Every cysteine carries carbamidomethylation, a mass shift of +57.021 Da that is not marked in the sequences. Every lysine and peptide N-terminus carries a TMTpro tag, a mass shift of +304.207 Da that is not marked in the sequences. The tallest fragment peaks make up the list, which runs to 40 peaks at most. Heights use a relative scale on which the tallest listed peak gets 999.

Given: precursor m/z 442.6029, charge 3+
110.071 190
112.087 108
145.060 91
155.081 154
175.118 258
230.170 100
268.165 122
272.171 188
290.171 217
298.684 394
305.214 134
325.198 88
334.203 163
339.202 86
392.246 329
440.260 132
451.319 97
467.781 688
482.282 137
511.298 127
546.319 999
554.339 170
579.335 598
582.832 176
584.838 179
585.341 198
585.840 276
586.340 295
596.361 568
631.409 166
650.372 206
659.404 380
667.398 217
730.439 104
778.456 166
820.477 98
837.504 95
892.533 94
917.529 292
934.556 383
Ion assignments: 175.118 y(1) | 272.171 y(2) | 596.361 y(5) | 298.684 y(5)++ | 667.398 y(6) | 334.203 y(6)++ | 837.504 y(8) | 934.556 y(9) | 467.781 y(9)++ | 392.246 b(1) | 546.319 b(3) | 659.404 b(4) | 730.439 b(5) | 482.282 y(4)-NH3 | 579.335 y(5)-NH3 | 290.171 y(5)-NH3++ | 650.372 y(6)-NH3 | 820.477 y(8)-NH3 | 917.529 y(9)-NH3 | 631.409 a(4) | 155.081 internal PG | 268.165 internal PGL | 325.198 internal PAR | 339.202 internal PGLA | 112.087 Imm-R-NH3 | 305.214 whole tag
Possible identities:
1) SPGLAPARPR, near certain
Precursor mass error: -2.4 ppm | Matched intensity: 76% | Bond coverage: 7 of 9 | Protein's organism: Homo sapiens | Measured neutral mass: 1324.787 Da | Order not shown by the fragments: P6-R8

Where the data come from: Species sampled: Homo sapiens. The protease here was trypsin. Run on Orbitrap Exploris 480, fragmented with HCD.